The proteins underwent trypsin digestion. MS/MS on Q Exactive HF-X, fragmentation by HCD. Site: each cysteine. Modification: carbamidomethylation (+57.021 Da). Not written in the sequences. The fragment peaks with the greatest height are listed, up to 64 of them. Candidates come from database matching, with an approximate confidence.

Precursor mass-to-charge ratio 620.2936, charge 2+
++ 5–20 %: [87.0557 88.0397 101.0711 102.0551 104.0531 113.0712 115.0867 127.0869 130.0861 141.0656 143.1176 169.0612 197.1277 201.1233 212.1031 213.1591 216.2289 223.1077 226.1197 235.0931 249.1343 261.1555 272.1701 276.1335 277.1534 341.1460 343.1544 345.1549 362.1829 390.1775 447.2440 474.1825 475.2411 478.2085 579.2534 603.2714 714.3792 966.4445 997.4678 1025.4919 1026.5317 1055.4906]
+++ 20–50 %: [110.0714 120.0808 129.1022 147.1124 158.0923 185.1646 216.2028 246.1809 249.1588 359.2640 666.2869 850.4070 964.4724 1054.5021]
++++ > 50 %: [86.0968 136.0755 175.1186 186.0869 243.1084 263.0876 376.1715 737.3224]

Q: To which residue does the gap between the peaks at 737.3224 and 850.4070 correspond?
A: A gap of 113.0846 fits leucine or isoleucine (L/I), residue mass 113.0841.

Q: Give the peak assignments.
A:
86.0968: imm L/I
87.0557: a1
88.0397: imm D
104.0531: imm M
120.0808: imm F
158.0923: a2
169.0612: b2-NH3
175.1186: y1
186.0869: b2
243.1084: b3
276.1335: int(AGF)
362.1829: a4
390.1775: b4
478.2085: y4
579.2534: y5
666.2869: y6
737.3224: y7
850.4070: y8
997.4678: y9
1054.5021: y10

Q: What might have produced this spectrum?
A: NAGFIASTGMDR - very strong

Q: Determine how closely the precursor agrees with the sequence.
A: We calculate m/z 620.2930, so the error is +1.0 ppm.

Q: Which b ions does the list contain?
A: b2, b3 and b4.

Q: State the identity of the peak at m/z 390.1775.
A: That's b4 at m/z 390.1775, in other words the first 4 residues (NAGF), charge 1+.